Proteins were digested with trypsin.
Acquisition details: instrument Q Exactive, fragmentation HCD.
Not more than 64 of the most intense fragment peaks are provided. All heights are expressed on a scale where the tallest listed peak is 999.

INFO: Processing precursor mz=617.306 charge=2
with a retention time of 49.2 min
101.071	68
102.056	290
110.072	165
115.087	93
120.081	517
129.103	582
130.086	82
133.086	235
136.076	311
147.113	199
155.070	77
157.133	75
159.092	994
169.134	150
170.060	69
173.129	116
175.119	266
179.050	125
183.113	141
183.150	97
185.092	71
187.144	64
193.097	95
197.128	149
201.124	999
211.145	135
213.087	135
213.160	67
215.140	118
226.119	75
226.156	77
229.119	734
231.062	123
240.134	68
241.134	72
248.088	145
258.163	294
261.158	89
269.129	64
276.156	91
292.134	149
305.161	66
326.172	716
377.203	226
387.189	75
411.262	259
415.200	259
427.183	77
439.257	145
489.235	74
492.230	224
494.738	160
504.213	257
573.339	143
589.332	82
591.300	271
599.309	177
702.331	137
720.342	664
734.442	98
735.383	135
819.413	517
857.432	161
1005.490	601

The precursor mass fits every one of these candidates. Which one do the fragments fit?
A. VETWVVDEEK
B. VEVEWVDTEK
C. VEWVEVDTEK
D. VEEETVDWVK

Answer: C

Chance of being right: 99%
Fragment matches: 102.056: imm. E; 129.103: y1-H2O+; 130.086: y1-NH3+; 147.113: y1+; 159.092: imm. W; 201.124: a2+; 229.119: b2+; 276.156: y2+; 377.203: y3+; 415.200: b3+; 492.230: y4+; 494.738: y8-NH3++; 591.300: y5+; 702.331: y6-H2O+; 720.342: y6+; 819.413: y7+; 1005.490: y8+